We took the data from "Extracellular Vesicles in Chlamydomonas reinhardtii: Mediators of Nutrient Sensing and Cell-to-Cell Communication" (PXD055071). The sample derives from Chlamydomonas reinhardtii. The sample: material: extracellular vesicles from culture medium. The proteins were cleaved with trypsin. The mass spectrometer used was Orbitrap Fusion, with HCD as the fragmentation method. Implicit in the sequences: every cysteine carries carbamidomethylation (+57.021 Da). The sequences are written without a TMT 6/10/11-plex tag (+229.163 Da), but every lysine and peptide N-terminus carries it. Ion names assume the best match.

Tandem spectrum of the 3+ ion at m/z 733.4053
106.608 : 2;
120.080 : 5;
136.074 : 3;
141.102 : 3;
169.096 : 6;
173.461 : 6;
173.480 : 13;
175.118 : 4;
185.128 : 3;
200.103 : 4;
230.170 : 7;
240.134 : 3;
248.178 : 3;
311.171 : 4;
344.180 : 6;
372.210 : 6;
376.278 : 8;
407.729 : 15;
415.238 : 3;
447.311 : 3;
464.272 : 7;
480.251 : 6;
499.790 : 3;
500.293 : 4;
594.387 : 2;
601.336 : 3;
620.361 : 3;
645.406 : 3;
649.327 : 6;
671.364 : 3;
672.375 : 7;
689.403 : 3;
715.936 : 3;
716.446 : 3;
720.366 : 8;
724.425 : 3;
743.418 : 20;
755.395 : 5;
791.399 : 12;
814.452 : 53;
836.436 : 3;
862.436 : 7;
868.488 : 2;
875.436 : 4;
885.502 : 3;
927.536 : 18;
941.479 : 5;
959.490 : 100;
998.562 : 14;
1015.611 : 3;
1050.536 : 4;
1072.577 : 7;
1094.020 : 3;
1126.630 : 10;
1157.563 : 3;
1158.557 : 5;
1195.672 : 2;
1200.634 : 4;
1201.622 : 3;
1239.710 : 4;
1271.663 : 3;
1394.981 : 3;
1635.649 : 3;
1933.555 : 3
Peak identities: PA-CO internal = 141.102 | PA internal = 169.096 | y1 = 175.118 | LA internal = 185.128 | AQ internal = 200.103 | cleaved tag = 230.170 | PAA internal = 240.134 | PAAA internal = 311.171 | y11++ = 480.251 | b3 = 601.336 | y7 = 649.327 | b4 = 672.375 | y8 = 720.366 | b5 = 743.418 | y17-NH3++ = 755.395 | y9 = 791.399 | b6 = 814.452 | y10 = 862.436 | b7 = 927.536 | y11-H2O = 941.479 | y11 = 959.490 | b8 = 998.562 | y12 = 1072.577 | b9 = 1126.630 | y13 = 1200.634 | b10 = 1239.710 | y14 = 1271.663
First choice: EELAAALAQLPAAASSAASAR 0.99
Modified residues: only the fixed ones; Formula: C91[13C]4H161N26[15N]O32; Theoretical neutral mass: 2197.1906 Da; Precursor error: +1.6 ppm; Intensity explained: 68%; Backbone bonds with an ion: 13 of 20; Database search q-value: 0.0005; Protein match: Uncharacterized protein (CHLRE_01g009500v5, A0A2K3E5B6); Protein's organism: Chlamydomonas reinhardtii; Neutral mass: 2197.194 Da; Order not shown by the fragments: E1-L3, S15-A20